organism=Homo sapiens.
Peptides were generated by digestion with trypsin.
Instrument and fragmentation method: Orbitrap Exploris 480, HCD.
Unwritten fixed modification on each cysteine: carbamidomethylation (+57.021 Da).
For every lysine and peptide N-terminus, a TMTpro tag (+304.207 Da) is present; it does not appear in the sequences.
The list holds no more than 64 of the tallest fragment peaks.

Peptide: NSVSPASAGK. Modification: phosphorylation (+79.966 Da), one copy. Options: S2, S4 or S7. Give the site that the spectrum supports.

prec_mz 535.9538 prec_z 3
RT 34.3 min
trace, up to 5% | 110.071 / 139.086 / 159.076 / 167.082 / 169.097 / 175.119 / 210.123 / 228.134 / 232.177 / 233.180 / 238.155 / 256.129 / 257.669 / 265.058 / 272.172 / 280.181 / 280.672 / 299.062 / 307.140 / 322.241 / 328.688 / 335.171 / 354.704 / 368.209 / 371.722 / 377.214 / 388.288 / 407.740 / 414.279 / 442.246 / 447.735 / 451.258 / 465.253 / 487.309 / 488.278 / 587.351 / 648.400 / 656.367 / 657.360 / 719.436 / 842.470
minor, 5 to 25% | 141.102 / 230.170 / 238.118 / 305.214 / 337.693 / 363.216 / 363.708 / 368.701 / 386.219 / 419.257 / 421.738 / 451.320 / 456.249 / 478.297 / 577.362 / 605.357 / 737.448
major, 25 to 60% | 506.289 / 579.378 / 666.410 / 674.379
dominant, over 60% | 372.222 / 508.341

The fragment evidence, b2 at 506.289 and b3 at 605.357, agrees with S4 but not with S2. On the basis of y4 at 666.410 and y5 at 737.448, the site that fits is S4, not S7. So it is S4: NSVS[Phospho]PASAGK.

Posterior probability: 99%
Fragment annotation: int PA-CO 141.102, int AS 159.076, int PA 169.097, int PAS-H2O 238.118, int PAS 256.129, int S[Phospho]P 265.058, tag ion 305.214, b1 419.257, y1 451.320, a2 478.297, b2-H2O 488.278, b2 506.289, y2 508.341, a3 577.362, y3 579.378, b3-H2O 587.351, b3 605.357, y4-H2O 648.400, y4 666.410, b4-H3PO4 674.379, y5-H2O 719.436, y5 737.448, b6-H3PO4 842.470